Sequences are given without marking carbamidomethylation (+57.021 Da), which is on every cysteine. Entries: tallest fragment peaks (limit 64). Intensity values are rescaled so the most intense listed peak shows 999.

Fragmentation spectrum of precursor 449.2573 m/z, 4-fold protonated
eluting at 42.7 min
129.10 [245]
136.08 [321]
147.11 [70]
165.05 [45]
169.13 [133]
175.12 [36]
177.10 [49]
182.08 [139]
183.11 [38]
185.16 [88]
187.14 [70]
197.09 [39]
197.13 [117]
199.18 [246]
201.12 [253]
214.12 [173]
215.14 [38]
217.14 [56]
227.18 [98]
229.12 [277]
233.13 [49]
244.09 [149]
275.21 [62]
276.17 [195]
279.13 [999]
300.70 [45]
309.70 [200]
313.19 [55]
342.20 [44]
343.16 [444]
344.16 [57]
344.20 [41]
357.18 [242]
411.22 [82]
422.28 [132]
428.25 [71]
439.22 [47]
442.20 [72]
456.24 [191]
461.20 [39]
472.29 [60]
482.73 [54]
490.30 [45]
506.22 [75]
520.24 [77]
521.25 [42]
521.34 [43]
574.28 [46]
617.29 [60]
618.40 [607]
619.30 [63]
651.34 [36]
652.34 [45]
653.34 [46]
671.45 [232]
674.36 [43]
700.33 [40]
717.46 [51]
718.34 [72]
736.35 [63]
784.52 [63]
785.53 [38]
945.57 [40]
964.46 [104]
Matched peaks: 147.11 -> y1+ +K; 275.21 -> y2+ +K; 422.28 -> y3+ +F; 521.34 -> y4+ +V; 618.40 -> y5+ +P; 309.70 -> y5++; 717.46 -> y6+ +V; 945.57 -> y8+ +DL; 276.17 -> b2+ +FK; 736.35 -> b6+; 964.46 -> b8+ +ID; 482.73 -> b8++; 129.10 -> y1-H2O+; 617.29 -> b5-H2O+; 718.34 -> b6-H2O+; 342.20 -> internal-IDL; 344.20 -> internal-PVF; 472.29 -> internal-PVFK
Best hit: FKEETTIDLVPVFKK (0.99)
Chemical formula: C85H136N18O24
Theoretical neutral mass: 1792.9975 Da
Matched intensity: 27%
Bonds covered: 10 of 14
Organism: Psylliodes chrysocephalus
Measured neutral mass: 1793.000 Da

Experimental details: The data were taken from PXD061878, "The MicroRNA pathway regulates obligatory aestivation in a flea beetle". Sample organism: Psylliodes chrysocephalus. Sample details: material: whole body, adult females (pool of 4). Proteins were proteolysed with trypsin. The spectra come from Q Exactive, and fragmentation was by HCD.